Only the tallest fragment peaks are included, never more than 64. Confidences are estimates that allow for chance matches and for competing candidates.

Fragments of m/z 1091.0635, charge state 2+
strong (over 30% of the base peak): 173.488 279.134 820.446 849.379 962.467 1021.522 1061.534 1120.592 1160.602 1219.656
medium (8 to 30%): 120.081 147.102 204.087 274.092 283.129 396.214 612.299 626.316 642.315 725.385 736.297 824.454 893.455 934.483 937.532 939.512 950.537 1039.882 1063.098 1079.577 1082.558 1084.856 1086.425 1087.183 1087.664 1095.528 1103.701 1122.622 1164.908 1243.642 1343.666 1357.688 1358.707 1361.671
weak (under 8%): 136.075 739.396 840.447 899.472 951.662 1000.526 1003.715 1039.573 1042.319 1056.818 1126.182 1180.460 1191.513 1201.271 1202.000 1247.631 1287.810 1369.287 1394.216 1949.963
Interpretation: YSPDC(+57.02)IIIVVSNPVDILTY
Confidence in the match: 0.99
Elemental formula: C100H157N21O31S
Monoisotopic mass: 2180.1075 Da
Share of listed intensity explained: 48%
Cleavages seen: 9 of 18
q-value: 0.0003
Source protein: L-lactate dehydrogenase B chain (LDHB, P07195)
Location: 128-146
Order not fixed by the main ion series: Y1-I6, P13-I16, T18-Y19
Fragment ions: Y immonium (136.075); y2 (283.129); y3 (396.214); b6 (736.297); y7 (820.446); b7 (849.379); y8 (934.483); b8 (962.467); y9 (1021.522); b9 (1061.534); prec-NH3^2 (1082.558); y10 (1120.592); b10 (1160.602); y11 (1219.656); b11 (1247.631); b12-H2O (1343.666); b12 (1361.671)

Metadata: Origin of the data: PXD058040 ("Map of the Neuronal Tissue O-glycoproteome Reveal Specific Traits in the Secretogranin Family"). The analysed material came from Homo sapiens. The sample: strain: SH-SY5Y; material: conditioned culture medium (secretome); genotype: wild type; medium: serum-free RPMI. For digestion, trypsin was used. Note that the data were acquired on Orbitrap Fusion with HCD fragmentation.